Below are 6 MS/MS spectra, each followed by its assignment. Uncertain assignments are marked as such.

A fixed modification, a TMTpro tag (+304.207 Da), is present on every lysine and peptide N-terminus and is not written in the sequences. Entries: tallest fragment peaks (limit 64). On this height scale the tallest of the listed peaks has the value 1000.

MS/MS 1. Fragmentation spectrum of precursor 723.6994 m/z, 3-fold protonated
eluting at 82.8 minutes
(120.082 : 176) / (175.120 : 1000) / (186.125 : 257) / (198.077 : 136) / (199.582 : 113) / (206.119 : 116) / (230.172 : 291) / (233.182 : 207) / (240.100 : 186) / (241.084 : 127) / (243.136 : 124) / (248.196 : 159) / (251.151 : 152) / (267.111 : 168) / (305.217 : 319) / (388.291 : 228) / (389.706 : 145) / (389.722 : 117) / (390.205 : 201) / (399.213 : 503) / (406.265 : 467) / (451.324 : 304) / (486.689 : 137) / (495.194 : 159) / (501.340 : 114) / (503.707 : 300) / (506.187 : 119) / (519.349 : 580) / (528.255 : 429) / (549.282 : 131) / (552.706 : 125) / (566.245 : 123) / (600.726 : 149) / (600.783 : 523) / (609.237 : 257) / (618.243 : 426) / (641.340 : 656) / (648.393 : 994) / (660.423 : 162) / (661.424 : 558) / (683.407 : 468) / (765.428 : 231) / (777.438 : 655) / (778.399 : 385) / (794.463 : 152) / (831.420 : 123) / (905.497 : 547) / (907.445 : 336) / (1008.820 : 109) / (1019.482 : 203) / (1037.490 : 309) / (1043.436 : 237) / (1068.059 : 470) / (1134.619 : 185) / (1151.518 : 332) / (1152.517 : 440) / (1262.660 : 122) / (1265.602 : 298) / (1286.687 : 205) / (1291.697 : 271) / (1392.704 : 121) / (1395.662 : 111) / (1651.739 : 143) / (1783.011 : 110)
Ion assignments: 175.120 [y1], 399.213 [y3], 528.255 [y4], 641.340 [y5], 778.399 [y6], 389.706 [y6^2+], 907.445 [y7], 1151.518 [y9], 406.265 [b1], 519.349 [b2], 648.393 [b3], 777.438 [b4], 905.497 [b5], 1262.660 [b8], 501.340 [b2-18], 243.136 [internal IE], 251.151 [internal HL], 267.111 [internal EH], 305.217 [whole tag], 1152.517 [y9 isotope]
First choice: TIEEQLDEEHLESHR - confident, 99%
Intensity explained: 47%; Measured neutral mass: 2168.076 Da

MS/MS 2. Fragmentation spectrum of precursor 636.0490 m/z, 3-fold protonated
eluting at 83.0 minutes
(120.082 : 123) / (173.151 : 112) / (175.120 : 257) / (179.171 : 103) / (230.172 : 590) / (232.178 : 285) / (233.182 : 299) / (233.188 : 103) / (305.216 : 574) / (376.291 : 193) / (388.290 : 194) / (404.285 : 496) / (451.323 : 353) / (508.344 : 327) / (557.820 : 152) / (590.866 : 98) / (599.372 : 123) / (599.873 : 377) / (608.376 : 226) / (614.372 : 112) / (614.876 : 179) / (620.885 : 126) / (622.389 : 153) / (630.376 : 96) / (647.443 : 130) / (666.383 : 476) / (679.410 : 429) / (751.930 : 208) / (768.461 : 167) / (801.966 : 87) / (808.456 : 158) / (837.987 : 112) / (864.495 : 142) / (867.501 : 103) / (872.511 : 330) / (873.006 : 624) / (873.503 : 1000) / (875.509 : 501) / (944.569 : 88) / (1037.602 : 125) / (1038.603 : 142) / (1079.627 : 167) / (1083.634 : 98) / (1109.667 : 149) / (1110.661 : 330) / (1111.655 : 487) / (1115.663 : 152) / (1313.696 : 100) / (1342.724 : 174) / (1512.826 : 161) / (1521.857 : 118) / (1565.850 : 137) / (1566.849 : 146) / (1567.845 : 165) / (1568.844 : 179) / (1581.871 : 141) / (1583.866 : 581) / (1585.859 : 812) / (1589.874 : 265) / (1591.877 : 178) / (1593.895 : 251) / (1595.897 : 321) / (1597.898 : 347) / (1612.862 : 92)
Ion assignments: 451.323 [y1], 508.344 [y2], 622.389 [y3], 679.410 [y4], 808.456 [y5], 620.885 [y6^2+], 751.930 [y8^2+], 404.285 [b1], 666.383 [b3], 614.372 [b5^2+], 376.291 [a1], 630.376 [precursor-17^3+], 120.082 [imm. F], 305.216 [whole tag]
First choice: VFDKEGNGK - confident, 99%
Intensity explained: 24%; Measured neutral mass: 1905.125 Da

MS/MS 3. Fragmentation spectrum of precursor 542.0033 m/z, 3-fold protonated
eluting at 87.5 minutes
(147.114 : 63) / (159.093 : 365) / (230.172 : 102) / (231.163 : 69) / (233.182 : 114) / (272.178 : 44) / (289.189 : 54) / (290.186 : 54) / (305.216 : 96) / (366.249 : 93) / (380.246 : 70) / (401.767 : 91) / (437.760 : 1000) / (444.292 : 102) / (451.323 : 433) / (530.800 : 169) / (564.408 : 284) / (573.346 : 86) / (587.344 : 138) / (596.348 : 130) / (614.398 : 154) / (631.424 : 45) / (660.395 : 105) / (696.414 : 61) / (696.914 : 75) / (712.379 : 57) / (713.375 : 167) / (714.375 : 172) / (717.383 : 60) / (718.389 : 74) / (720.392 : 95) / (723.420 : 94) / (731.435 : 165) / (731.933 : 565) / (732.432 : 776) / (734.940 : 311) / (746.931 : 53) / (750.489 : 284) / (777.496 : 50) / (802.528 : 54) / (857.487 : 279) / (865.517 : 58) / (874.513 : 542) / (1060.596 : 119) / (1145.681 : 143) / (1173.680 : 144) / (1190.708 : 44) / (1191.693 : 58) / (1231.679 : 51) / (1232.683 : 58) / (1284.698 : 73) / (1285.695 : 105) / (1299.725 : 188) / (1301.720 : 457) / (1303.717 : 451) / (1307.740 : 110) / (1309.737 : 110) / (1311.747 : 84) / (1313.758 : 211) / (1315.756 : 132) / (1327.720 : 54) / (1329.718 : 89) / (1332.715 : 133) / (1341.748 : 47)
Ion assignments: 451.323 [y1], 564.408 [y2], 750.489 [y3], 865.517 [y4], 231.163 [b1^2+], 631.424 [b3], 380.246 [b4^2+], 874.513 [b5], 437.760 [b5^2+], 1060.596 [b6], 530.800 [b6^2+], 1173.680 [b7], 587.344 [b7^2+], 1145.681 [y7-18], 614.398 [b3-17], 857.487 [b5-17], 159.093 [imm. W], 305.216 [whole tag]
First choice: RVAQDWLK - confident, 99%
Intensity explained: 41%; Measured neutral mass: 1622.988 Da

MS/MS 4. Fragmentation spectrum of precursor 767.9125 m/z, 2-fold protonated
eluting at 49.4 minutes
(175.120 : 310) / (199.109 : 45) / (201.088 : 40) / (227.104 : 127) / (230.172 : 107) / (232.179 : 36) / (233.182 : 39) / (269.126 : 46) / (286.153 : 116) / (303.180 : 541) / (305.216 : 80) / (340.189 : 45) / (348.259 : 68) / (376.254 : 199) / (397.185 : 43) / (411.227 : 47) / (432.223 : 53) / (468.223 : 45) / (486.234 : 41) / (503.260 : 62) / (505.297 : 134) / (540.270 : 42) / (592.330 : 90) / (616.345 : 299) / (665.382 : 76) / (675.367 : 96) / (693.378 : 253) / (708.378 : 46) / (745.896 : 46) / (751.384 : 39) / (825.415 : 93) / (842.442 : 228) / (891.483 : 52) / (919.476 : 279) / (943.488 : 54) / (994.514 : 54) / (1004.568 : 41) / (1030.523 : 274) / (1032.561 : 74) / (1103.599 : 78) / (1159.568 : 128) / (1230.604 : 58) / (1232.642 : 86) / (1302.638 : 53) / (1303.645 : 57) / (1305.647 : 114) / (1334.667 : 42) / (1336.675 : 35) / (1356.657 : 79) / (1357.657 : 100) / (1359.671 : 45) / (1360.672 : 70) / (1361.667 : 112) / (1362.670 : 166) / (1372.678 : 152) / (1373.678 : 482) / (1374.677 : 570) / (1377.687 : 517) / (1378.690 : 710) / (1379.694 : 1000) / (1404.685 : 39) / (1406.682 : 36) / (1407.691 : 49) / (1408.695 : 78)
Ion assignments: 175.120 [y1], 303.180 [y2], 432.223 [y3], 503.260 [y4], 616.345 [y5], 842.442 [y7], 943.488 [y8], 1030.523 [y9], 1159.568 [y10], 376.254 [b1], 505.297 [b2], 592.330 [b3], 693.378 [b4], 919.476 [b6], 1032.561 [b7], 1103.599 [b8], 1232.642 [b9], 286.153 [y2-17], 486.234 [y4-17], 825.415 [y7-17], 675.367 [b4-18], 348.259 [a1], 665.382 [a4], 891.483 [a6], 1004.568 [a7], 340.189 [internal PEI], 411.227 [internal PEIA], 540.270 [internal PEIAE], 305.216 [whole tag]
First choice: AESTPEIAEQR - confident, 99%
Intensity explained: 43%; Measured neutral mass: 1533.810 Da

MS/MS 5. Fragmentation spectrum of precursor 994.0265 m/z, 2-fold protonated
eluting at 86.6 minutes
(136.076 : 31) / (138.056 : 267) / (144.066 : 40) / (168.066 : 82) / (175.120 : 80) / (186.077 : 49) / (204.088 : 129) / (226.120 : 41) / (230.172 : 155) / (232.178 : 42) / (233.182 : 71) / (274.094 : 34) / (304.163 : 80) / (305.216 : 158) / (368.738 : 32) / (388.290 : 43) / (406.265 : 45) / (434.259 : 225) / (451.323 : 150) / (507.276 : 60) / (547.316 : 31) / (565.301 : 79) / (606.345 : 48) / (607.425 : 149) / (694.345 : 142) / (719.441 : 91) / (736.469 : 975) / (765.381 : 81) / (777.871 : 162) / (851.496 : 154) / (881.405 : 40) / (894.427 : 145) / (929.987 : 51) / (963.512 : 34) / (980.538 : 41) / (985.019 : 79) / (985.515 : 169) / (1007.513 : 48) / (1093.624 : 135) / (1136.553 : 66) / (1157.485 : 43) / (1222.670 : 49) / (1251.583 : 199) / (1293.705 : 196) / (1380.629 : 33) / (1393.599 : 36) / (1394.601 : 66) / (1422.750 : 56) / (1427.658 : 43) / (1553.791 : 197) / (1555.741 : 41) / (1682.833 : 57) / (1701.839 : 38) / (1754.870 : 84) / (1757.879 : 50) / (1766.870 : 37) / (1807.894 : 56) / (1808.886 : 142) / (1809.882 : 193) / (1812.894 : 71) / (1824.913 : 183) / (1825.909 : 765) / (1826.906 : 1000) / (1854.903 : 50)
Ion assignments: 451.323 [y1], 607.425 [y2], 736.469 [y3], 851.496 [y4], 980.538 [y5], 1093.624 [y6], 547.316 [y6^2+], 1222.670 [y7], 1293.705 [y8], 1422.750 [y9], 1553.791 [y10], 434.259 [b1], 565.301 [b2], 694.345 [b3], 765.381 [b4], 894.427 [b5], 1007.513 [b6], 1136.553 [b7], 1251.583 [b8], 1380.629 [b9], 719.441 [y3-17], 963.512 [y5-17], 406.265 [a1], 985.019 [precursor-18^2+], 985.515 [precursor-17^2+], 305.216 [whole tag]
First choice: EMEAELEDERK - confident, 99%
Intensity explained: 45%; Measured neutral mass: 1986.038 Da

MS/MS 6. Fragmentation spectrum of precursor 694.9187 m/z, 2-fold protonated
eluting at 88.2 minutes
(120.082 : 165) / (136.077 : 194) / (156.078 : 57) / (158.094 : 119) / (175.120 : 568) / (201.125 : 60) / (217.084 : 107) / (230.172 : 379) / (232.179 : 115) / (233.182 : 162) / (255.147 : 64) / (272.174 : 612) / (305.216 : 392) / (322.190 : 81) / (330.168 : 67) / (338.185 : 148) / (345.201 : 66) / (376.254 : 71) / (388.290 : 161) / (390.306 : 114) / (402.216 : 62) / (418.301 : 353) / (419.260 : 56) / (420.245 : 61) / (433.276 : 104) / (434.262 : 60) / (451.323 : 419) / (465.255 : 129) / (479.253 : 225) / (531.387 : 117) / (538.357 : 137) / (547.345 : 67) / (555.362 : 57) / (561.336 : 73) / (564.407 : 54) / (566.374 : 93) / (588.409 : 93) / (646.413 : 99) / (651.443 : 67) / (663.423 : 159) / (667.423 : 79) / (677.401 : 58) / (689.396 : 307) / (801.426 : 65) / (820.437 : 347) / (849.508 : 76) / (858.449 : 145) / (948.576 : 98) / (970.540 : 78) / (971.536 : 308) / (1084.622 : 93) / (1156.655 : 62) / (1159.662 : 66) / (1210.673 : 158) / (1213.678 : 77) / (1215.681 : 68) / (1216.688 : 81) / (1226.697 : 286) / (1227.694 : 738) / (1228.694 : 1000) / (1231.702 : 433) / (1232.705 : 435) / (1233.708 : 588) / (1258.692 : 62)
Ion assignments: 175.120 [y1], 801.426 [y8], 858.449 [y9], 971.536 [y10], 418.301 [b1], 531.387 [b2], 588.409 [b3], 158.094 [y1-17], 390.306 [a1], 305.216 [whole tag]
First choice: LLGPANSGLSR - possible, 60%
Measured neutral mass: 1387.823 Da

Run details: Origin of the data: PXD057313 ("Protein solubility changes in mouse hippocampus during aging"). The specimen is from Mus musculus. Proteolysis: trypsin. These are HCD spectra acquired on Orbitrap Exploris 480.